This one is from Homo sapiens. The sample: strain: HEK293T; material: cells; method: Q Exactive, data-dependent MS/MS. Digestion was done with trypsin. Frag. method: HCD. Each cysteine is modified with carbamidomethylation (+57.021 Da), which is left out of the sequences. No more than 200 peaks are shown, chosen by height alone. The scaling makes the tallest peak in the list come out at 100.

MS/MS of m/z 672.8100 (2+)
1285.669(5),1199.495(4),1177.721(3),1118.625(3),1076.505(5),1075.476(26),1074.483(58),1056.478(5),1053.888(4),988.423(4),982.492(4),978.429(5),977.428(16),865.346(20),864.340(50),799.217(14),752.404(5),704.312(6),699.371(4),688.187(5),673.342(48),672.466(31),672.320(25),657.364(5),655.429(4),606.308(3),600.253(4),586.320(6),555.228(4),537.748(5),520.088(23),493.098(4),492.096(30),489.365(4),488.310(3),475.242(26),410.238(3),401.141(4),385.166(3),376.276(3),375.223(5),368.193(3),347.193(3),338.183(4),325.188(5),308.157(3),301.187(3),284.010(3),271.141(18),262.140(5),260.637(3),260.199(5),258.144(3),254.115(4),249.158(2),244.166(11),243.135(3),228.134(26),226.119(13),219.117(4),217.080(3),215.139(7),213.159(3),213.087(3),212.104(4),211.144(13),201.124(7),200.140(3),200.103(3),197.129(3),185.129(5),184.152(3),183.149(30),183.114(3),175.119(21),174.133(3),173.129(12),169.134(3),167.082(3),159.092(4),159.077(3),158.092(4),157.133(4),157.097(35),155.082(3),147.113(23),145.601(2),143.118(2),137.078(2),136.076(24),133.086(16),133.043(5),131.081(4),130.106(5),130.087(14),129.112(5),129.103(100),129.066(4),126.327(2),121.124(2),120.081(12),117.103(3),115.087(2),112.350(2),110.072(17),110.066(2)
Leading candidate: [Carbamyl]-INPICNDHYR (0.99)
Error: +1.0 ppm | Matched intensity: 47% | Bond coverage: 8 of 9 | Protein: Lymphokine-activated killer T-cell-originated protein kinase (PBK, Q96KB5) | Residues: 66-75 | Organism: Homo sapiens | Precursor neutral mass: 1343.605 Da | Residues whose order the peaks leave open: N6-D7
Fragment assignments: 175.12 y1 | 338.18 y2 | 475.24 y3 | 704.31 y5 | 864.34 y6 | 977.43 y7 | 1074.48 y8 | 537.75 y8^2 | 157.10 b1 | 271.14 b2 | 368.19 b3 | 158.09 y1-NH3 | 1056.48 y8-H2O | 254.12 b2-NH3 | 129.10 a1 | 183.15 PI-CO internal | 211.14 PI internal | 212.10 NP internal | 325.19 NPI internal | 110.07 imm(H) | 133.04 imm(C(cam)) | 136.08 imm(Y) | 130.11 a1+i | 137.08 imm(Y)+i | 184.15 PI-CO internal+i | 865.35 y6+i | 978.43 y7+i